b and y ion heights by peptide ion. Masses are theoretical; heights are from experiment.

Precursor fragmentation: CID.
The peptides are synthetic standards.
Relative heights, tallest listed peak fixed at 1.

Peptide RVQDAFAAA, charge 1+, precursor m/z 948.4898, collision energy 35
• mz[384.235]=0.060 = b(3)
• mz[499.262]=1.000 = b(4)
• mz[570.299]=0.030 = b(5)
• mz[717.368]=0.060 = b(6)
• mz[788.405]=0.100 = b(7)
• mz[859.442]=0.190 = b(8)

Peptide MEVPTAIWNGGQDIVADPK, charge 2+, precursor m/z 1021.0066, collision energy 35
• mz[359.193]=0.083 = y(3)
• mz[360.159]=0.067 = b(3)
• mz[430.230]=0.033 = y(4)
• mz[457.212]=0.117 = b(4)
• mz[471.748]=0.083 = y(9)(2+)
• mz[500.259]=0.067 = y(10)(2+)
• mz[529.298]=0.250 = y(5)
• mz[557.280]=0.083 = y(11)(2+)
• mz[558.259]=0.117 = b(5)
• mz[629.296]=0.217 = b(6)
• mz[642.382]=0.200 = y(6)
• mz[650.320]=0.083 = y(12)(2+)
• mz[706.862]=0.067 = y(13)(2+)
• mz[742.380]=0.383 = b(7)
• mz[757.409]=0.083 = y(7)
• mz[792.904]=0.067 = y(15)(2+)
• mz[885.468]=0.183 = y(8)
• mz[890.965]=0.400 = y(17)(2+)
• mz[928.460]=0.333 = b(8)
• mz[942.489]=0.250 = y(9)
• mz[955.486]=0.133 = y(18)(2+)
• mz[999.511]=0.433 = y(10)
• mz[1042.503]=0.100 = b(9)
• mz[1099.524]=0.067 = b(10)
• mz[1113.553]=0.317 = y(11)
• mz[1156.546]=0.083 = b(11)
• mz[1284.604]=0.117 = b(12)
• mz[1299.633]=1.000 = y(12)
• mz[1399.631]=0.117 = b(13)
• mz[1412.717]=0.433 = y(13)
• mz[1483.754]=0.083 = y(14)
• mz[1512.715]=0.150 = b(14)
• mz[1584.802]=0.033 = y(15)
• mz[1611.784]=0.100 = b(15)
• mz[1681.854]=0.150 = y(16)
• mz[1682.821]=0.167 = b(16)
• mz[1780.923]=0.083 = y(17)
• mz[1797.848]=0.383 = b(17)
• mz[1894.900]=0.050 = b(18)

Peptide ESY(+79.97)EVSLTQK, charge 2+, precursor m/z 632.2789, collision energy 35
• mz[275.171]=0.050 = y(2)
• mz[376.219]=0.450 = y(3)
• mz[460.112]=0.010 = b(3)
• mz[489.303]=0.190 = y(4)
• mz[524.242]=0.030 = y(8)(2+)
• mz[567.758]=0.030 = y(9)(2+)
• mz[576.335]=1.000 = y(5)
• mz[589.154]=0.040 = b(4)
• mz[675.404]=0.180 = y(6)
• mz[688.223]=0.050 = b(5)
• mz[804.446]=0.070 = y(7)
• mz[888.339]=0.010 = b(7)
• mz[989.386]=0.020 = b(8)
• mz[1047.476]=0.040 = y(8)
• mz[1117.445]=0.010 = b(9)